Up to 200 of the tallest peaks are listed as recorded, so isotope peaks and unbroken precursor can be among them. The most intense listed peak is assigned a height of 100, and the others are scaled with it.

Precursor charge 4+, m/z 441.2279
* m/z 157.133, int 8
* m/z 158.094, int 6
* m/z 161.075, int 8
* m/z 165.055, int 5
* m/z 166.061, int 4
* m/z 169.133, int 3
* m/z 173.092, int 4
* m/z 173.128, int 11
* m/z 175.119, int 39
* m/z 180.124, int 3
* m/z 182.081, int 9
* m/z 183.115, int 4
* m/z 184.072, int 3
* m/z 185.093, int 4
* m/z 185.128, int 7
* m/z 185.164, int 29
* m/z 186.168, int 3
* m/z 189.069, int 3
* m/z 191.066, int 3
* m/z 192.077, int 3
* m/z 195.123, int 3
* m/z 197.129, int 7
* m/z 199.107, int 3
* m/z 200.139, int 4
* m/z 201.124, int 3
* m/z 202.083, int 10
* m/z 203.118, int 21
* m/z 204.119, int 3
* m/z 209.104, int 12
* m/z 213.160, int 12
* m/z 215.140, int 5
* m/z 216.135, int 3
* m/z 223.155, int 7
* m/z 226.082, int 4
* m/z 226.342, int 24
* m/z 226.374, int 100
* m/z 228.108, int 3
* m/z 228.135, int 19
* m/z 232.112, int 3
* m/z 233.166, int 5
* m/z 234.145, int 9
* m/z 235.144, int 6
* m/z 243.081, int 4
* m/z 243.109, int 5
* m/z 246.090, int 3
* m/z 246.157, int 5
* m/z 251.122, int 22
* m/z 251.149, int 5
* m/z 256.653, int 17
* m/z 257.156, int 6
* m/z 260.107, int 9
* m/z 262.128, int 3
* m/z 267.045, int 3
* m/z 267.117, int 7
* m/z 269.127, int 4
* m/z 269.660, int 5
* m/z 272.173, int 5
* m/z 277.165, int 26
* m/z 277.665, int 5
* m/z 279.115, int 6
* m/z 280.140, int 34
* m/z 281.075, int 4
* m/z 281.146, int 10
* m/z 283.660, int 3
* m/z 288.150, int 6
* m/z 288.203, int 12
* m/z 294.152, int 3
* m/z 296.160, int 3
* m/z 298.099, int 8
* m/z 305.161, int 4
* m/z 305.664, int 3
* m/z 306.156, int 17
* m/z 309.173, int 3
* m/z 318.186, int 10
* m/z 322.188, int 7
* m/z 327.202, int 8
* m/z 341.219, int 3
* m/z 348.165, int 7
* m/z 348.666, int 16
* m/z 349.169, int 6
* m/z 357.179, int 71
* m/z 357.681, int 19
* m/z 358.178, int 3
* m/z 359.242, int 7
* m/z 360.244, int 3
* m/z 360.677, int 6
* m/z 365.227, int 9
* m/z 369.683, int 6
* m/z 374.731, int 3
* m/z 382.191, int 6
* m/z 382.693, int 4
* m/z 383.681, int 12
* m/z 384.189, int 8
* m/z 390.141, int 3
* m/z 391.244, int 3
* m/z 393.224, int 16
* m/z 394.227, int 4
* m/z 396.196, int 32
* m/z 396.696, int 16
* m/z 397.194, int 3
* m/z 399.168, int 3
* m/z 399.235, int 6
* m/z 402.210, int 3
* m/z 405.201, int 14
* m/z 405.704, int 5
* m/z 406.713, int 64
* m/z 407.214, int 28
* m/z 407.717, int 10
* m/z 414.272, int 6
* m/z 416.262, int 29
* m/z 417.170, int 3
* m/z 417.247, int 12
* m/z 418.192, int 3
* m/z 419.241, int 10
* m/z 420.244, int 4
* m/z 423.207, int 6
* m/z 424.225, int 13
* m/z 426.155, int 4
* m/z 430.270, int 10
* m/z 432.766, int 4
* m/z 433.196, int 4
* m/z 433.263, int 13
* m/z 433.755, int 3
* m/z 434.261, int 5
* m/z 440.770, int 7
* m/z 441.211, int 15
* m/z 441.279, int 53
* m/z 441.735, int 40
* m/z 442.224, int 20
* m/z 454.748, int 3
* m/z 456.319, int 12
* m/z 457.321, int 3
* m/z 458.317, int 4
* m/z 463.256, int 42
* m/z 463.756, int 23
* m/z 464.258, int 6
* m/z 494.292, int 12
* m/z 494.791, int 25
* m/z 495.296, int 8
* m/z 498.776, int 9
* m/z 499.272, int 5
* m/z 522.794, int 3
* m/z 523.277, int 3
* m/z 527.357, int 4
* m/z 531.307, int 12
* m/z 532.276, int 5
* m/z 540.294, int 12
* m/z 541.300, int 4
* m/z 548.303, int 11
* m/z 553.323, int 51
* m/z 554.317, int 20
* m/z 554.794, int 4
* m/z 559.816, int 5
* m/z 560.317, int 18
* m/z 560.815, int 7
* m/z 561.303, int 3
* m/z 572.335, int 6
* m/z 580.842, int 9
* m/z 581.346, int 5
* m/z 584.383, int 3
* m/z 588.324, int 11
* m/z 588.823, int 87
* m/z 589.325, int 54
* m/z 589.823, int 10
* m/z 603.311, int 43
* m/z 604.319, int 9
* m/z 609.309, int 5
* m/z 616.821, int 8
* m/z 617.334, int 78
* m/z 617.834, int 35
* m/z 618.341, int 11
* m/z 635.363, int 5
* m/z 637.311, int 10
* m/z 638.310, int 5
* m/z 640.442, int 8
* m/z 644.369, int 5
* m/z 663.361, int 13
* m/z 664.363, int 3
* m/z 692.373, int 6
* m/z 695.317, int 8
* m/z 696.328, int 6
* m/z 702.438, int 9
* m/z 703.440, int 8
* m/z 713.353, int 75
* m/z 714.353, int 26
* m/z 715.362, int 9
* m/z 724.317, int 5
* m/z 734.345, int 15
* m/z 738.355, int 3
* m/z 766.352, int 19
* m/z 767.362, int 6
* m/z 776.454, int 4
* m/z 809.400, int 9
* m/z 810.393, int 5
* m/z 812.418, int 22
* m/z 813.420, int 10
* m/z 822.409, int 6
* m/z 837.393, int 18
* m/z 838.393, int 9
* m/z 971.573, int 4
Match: AAHIFN[-17.0265]EALVC[+57.0215]HQIR
Estimated confidence: 0.75
Neutral mass: 1760.882 Da
Peak labels:
158.094	y1-NH3
175.119	y1
262.128	b3-H2O
277.165	y4^2
277.665	y4^2 iso1
280.140	b3
281.146	b3 iso1
288.203	y2
309.173	y7^3
322.188	internal-AHI
348.666	y5-NH3^2
349.169	y5-NH3^2 iso1
357.179	y5^2
357.681	y5^2 iso1
358.178	internal-IFN[-17.0265]
365.227	a4
383.681	b7^2
393.224	b4
394.227	b4 iso1
399.235	y3-NH3
406.713	y6^2
407.214	y6^2 iso1
407.717	y6^2 iso2
416.262	y3
426.155	internal-C[+57.0215]HQ
454.748	y7-NH3^2
463.256	y7^2
463.756	y7^2 iso1
464.258	y7^2 iso2
498.776	y8^2
540.294	b5
541.300	b5 iso1
553.323	y4
637.311	b6
638.310	b6 iso1
713.353	y5
714.353	y5 iso1
715.362	y5 iso2
738.355	a7
766.352	b7
767.362	b7 iso1
809.400	a8
812.418	y6
813.420	y6 iso1
837.393	b8
838.393	b8 iso1

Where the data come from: Sample: Homo sapiens. Recorded for this sample: strain: MCF7; material: cells; extract: pan-14-3-3 immunoprecipitation. Digested with trypsin. The mass spectrometer used was Orbitrap Exploris 480, with HCD as the fragmentation method.